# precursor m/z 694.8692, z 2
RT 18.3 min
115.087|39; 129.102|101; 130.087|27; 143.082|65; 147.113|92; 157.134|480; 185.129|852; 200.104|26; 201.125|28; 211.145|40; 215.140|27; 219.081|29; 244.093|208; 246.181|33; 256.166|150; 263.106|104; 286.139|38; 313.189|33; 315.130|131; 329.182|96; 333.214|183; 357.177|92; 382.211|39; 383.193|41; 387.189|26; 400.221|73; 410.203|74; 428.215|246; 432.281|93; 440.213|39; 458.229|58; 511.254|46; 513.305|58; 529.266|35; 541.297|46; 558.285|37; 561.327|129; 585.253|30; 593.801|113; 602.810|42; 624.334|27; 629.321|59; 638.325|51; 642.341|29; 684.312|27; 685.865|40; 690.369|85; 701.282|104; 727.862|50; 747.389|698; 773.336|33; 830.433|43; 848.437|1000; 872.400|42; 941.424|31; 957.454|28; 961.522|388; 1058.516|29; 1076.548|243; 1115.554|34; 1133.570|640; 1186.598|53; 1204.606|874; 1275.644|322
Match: IAAGDLTGEEVSVK
How sure: 99%
Elemental formula: C59H101N15O23
Calculated mass: 1387.7195 Da
Precursor mass error: +3.1 ppm
Intensity explained: 90%
Protein: Methyl-accepting chemotaxis protein (SAMN02745219_02531, A0A1M6J6X3)
Neutral mass: 1387.724 Da
Order not shown by the fragments: none
Annotated peaks:
mz,ion
115.087,internal AA-CO
129.102,y1-H2O
130.087,y1-NH3
143.082,internal AA
147.113,y1
157.134,a2
185.129,b2
200.104,internal AAG
215.140,internal LT
244.093,internal AGD
246.181,y2
256.166,b3
286.139,internal GDL
313.189,b4
315.130,internal AAGD
333.214,y3
357.177,internal AGDL
387.189,internal GDLT
400.221,a5
410.203,b5-H2O
428.215,b5
432.281,y4
513.305,a6
541.297,b6
558.285,y11-H2O++
561.327,y5
593.801,y12-H2O++
602.810,y12++
624.334,b7-H2O
629.321,y13-H2O++
638.325,y13++
642.341,b7
685.865,parent-H2O++
690.369,y6
747.389,y7
830.433,y8-H2O
848.437,y8
957.454,b10
961.522,y9
1076.548,y10
1115.554,y11-H2O
1133.570,y11
1186.598,y12-H2O
1204.606,y12
1275.644,y13

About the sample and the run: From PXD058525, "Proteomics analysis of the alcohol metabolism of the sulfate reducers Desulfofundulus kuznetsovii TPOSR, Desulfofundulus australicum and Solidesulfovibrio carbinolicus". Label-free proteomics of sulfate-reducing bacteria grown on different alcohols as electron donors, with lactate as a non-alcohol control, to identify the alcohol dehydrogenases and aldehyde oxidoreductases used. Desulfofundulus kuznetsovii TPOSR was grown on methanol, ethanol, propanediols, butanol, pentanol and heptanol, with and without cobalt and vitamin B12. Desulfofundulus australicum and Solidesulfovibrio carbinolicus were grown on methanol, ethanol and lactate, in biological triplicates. Mid-exponential cells pelleted, sonicated, reduced (DTT), urea-denatured, acrylamide-alkylated, protein aggregation capture on magnetic beads, on-bead trypsin digestion, C8 cleanup; label-free nLC-MS/MS on Orbitrap Exploris 480. Experimental condition: organism: Desulfofundulus kuznetsovii; strain: TPOSR; material: cells; genotype: wild type; treatment: electron donor: lactate (control); dose: 20 mM; time: mid-exponential phase; setting: 55 °C. The proteins underwent trypsin digestion. Acquisition: HCD on Orbitrap Exploris 480.